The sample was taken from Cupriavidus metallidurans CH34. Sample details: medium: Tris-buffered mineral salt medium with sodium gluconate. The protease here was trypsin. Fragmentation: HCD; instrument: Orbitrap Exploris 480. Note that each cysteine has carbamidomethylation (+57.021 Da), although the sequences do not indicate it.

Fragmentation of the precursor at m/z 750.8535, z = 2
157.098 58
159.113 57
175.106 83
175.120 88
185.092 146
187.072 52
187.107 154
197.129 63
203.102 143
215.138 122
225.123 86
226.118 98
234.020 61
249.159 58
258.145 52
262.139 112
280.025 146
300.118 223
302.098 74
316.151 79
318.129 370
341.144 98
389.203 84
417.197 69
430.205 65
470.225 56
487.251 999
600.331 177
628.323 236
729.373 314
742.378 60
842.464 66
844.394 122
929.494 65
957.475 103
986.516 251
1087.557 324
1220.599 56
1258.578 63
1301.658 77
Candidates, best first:
1. ELDGELDTPPMQR, 0.99
Mass error: -0.1 ppm; Share of listed intensity explained: 23%; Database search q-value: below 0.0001; Neutral mass: 1499.692 Da
Identified fragments:
729.373 → y6
628.323 → y5
844.394 → y7
215.138 → a2
957.475 → y8
175.120 → y1
225.123 → b2-H2O
302.098 → int DGE
417.197 → y3-NH3
1258.578 → y11